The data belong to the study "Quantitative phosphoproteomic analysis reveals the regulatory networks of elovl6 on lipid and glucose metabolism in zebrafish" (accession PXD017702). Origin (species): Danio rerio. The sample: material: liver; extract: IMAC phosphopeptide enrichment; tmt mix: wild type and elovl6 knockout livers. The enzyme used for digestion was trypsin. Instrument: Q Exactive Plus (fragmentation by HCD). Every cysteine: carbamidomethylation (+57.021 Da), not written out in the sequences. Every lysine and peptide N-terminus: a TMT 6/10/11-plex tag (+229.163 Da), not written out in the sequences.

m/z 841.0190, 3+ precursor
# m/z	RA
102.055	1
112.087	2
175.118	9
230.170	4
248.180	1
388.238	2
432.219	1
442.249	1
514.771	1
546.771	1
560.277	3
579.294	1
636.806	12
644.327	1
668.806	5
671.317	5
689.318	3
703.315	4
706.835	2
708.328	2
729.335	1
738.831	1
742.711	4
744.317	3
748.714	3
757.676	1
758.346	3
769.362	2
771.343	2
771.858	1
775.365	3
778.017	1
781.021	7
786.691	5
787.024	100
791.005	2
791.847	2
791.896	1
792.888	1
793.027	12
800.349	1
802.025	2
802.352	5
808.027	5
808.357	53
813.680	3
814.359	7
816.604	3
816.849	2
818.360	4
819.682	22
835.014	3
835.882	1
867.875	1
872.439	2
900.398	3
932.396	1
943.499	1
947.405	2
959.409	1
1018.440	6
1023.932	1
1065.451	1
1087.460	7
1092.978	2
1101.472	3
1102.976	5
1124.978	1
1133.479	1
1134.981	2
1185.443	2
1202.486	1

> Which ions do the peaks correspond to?
808.357 prec-H3PO4+++, 819.682 prec-CH4SO+++, 175.118 y1, 1087.460 y9-H3PO4, 1018.440 y8, 668.806 b9++, 703.315 b10-H3PO4++, 230.170 tag ion, 818.360 y6, 560.277 y4, 689.318 y5, 744.317 y12-H3PO4++, 835.014 prec-H2O+++, 947.405 y7, 872.439 b6-CH4SO, 1185.443 y9, 112.087 immonium R-NH3, 708.328 b4, 102.055 immonium E, 1202.486 y10-H3PO4, 932.396 b14-H3PO4++, 1023.932 y17-H3PO4++, 738.831 b11-H3PO4++, 1124.978 b17-H3PO4++, 867.875 b13-H3PO4++, 959.409 y16-H3PO4++, 644.327 b4-CH4SO, 546.771 b7++, 800.349 y6-H2O, 442.249 b2-CH4SO, 432.219 y3

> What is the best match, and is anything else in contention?
M[Oxidation]EMAVEREDS[Phospho]AEEEQQER - 0.95

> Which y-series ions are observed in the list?
y1, y3, y4, y5, y6, y7, y8 and y9.

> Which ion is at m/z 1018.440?
m/z 1018.440 is due to y8, that is, the last 8 residues (AEEEQQER), charge 1+.

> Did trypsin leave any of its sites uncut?
Yes, 1; the enzyme did not cut after R7.

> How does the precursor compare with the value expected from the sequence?
The error is +0.1 ppm, given a calculated m/z of 841.0189.